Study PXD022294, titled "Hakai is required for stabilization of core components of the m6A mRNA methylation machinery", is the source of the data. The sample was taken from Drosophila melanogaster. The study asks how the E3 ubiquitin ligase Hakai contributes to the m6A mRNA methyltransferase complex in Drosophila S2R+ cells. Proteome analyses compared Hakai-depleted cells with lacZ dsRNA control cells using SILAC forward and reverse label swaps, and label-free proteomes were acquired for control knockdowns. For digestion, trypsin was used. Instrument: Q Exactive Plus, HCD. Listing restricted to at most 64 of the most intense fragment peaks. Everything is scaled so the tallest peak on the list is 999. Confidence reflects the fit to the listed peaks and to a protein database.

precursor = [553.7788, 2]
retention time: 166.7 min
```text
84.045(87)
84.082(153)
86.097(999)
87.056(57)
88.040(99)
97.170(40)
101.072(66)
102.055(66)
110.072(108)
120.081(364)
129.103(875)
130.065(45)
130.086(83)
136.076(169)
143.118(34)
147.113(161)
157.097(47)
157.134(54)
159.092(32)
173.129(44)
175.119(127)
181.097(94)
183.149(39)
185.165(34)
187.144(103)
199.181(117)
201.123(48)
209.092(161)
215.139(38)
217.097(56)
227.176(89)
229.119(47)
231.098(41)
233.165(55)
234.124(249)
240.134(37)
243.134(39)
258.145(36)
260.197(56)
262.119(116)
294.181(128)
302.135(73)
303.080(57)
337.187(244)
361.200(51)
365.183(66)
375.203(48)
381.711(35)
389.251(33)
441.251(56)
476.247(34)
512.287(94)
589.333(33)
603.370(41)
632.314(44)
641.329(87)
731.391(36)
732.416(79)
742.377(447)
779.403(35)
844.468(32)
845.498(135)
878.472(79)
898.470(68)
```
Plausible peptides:
1) [Gln->pyro-Glu]-QPGVTEAFFK: firm
Mods: cyclisation to pyroglutamate on the N-terminus
Elemental formula: C53H75N11O15
Calculated monoisotopic mass: 1105.5444 Da
Precursor mass error: -1.2 ppm
Bond coverage: 7 of 9
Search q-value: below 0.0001
What each peak is: 84.045 = a1; 84.082 = immonium K-NH3; 101.072 = immonium Q; 102.055 = immonium E; 120.081 = immonium F; 129.103 = y1-H2O; 130.086 = y1-NH3; 147.113 = y1; 181.097 = a2; 209.092 = b2; 240.134 = int GVT-H2O; 258.145 = int GVT; 294.181 = y2; 302.135 = int TEA; 337.187 = a4; 365.183 = b4; 441.251 = y3; 512.287 = y4; 641.329 = y5; 742.377 = y6; 898.470 = y8
Probable second peptide in the scan: NFLELTELK [z=2] - 260.197 = y2; 262.119 = b2; 375.203 = b3; 603.370 = y5; 732.416 = y6; 845.498 = y7